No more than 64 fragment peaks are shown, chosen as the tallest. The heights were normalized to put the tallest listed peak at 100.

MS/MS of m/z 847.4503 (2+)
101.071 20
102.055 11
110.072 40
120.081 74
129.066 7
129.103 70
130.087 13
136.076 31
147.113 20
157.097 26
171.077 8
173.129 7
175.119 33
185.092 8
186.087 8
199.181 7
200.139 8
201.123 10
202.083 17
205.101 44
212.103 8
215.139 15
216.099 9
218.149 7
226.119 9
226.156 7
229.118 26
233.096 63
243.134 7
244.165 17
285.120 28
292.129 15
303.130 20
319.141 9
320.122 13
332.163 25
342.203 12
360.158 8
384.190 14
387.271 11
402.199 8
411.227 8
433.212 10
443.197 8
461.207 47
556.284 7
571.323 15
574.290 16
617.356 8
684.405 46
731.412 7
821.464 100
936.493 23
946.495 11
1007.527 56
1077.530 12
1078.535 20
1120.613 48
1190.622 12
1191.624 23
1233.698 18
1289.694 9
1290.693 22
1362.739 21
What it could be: {"TMVEIIADHPAELVR": "99%"}
Elemental formula: C74H124N20O23S; Intensity explained: 54%; Bond coverage: 10 of 14; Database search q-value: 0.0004; Protein: Runt-related transcription factor 2 (RUNX2, Q13950); Taxon: Homo sapiens; Measured neutral mass: 1692.886 Da
Marked peaks:
  102.055 E immonium
  110.072 H immonium
  175.119 y1
  201.123 internal VE-CO
  205.101 a2
  215.139 internal EI-CO
  229.118 internal VE
  233.096 b2
  243.134 internal EI
  332.163 b3
  342.203 internal VEI
  360.158 internal MVE
  387.271 y3
  411.227 internal PAEL
  433.212 a4
  443.197 b4-H2O
  461.207 b4
  556.284 b5-H2O
  574.290 b5
  617.356 y11++
  684.405 y6
  731.412 y13++
  821.464 y7
  936.493 y8
  1007.527 y9
  1120.613 y10
  1233.698 y11
  1362.739 y12

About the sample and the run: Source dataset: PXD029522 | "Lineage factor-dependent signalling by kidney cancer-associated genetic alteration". The biological material was derived from Homo sapiens. The sample: material: cells; health: clear cell renal cell carcinoma; treatment: anti-PAX8 pull-down. The protease here was trypsin. Fragment spectra were generated by HCD and measured on Q Exactive.